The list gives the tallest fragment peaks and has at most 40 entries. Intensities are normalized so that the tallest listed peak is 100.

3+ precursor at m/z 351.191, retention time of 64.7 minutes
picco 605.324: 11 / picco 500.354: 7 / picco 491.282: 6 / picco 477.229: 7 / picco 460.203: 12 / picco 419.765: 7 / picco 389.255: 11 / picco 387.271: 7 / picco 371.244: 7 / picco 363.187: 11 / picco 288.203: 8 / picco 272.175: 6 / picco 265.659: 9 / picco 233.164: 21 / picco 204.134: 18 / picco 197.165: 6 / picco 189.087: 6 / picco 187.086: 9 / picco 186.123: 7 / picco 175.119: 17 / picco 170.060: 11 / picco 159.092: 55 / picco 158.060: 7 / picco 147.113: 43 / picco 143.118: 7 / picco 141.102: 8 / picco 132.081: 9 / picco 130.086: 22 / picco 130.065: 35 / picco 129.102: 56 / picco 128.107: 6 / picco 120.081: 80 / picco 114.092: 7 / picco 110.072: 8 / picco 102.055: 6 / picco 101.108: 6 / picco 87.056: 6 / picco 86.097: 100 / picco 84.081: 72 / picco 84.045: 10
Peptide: KFIWNSEK
ID confidence: favoured
Alternative assignments: -
Peak assignments: Imm-L/I = 86.097, Imm-F = 120.081, Imm-K-NH3 = 84.081, y1-H2O = 129.102, Imm-W = 159.092, y1 = 147.113, y1-NH3 = 130.086, y4-NH3 = 460.203, y3 = 363.187, b3 = 389.255, Imm-E-H2O = 84.045, y4 = 477.229, b3-H2O = 371.244, b3-H2O++ = 186.123, Imm-N = 87.056, Imm-E = 102.055, a1 = 101.108

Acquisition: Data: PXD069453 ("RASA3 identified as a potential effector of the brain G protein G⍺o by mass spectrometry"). This one is from Mus musculus. Conditions of this sample: material: whole brain lysate immunoprecipitate; treatment: anti-Gαo IP, GTPγS; dose: 100 µM nucleotide; extract: gel plug in-gel tryptic digest. For digestion, trypsin was used. Measured on Q Exactive Plus.